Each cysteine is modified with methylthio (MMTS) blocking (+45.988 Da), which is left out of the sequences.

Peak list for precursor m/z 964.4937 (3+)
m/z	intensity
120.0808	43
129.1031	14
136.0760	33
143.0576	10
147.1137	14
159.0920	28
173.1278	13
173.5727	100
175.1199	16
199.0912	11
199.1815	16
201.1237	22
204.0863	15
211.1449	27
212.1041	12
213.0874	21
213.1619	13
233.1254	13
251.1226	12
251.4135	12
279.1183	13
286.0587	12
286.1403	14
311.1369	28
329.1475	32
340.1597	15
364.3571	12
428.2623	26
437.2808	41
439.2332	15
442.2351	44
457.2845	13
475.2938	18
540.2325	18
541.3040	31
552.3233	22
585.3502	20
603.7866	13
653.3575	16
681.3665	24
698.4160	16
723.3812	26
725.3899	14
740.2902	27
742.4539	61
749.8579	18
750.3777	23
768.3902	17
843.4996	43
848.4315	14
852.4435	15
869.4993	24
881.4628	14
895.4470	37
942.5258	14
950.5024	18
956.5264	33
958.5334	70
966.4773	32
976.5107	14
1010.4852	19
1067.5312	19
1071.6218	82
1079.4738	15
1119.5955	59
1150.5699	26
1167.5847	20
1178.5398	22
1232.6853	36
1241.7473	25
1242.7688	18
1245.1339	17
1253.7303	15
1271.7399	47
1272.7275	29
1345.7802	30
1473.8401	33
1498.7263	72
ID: FMCAQLPNQVLESISIIDTPGILSGAK
Confidence: strong
Modifications: only the fixed ones
Molecular formula: C127H211N31O39S3
Monoisotopic mass: 2890.4643 Da
Error: -1.7 ppm
Matched intensity: 32%
Backbone bonds with an ion: 12 of 26
Organism: Mus musculus
Order not shown by the fragments: F1-M2, A4-L6, P7-Q9, L11-I14, S15-I16, P20-I22, L23-A26
What each peak is: 1071.6218 (y11); 958.5334 (y10); 742.4539 (y8); 1271.7399 (y13); 120.0808 (F immonium); 843.4996 (y9); 1232.6853 (y24 2+); 740.2902 (b6); 681.3665 (internal-PNQVLE); 1178.5398 (b10); 201.1237 (y2-NH3); 552.3233 (internal-PNQVL); 475.2938 (y5); 1253.7303 (y13-H2O); 439.2332 (internal-PNQV); 1079.4738 (b9); 147.1137 (y1); 129.1031 (y1-H2O); 279.1183 (b2); 457.2845 (y5-H2O); 251.1226 (a2)

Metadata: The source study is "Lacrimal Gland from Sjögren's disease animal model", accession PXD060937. The sample was sourced from Mus musculus. Conditions of this sample: material: lacrimal gland; strain: BALB/c; health: healthy control; time: 38 weeks of age; extract: urea lysate, S-Trap tryptic digest. Digestion was done with trypsin. Tandem mass spectra were obtained on Orbitrap Fusion ETD by means of HCD fragmentation.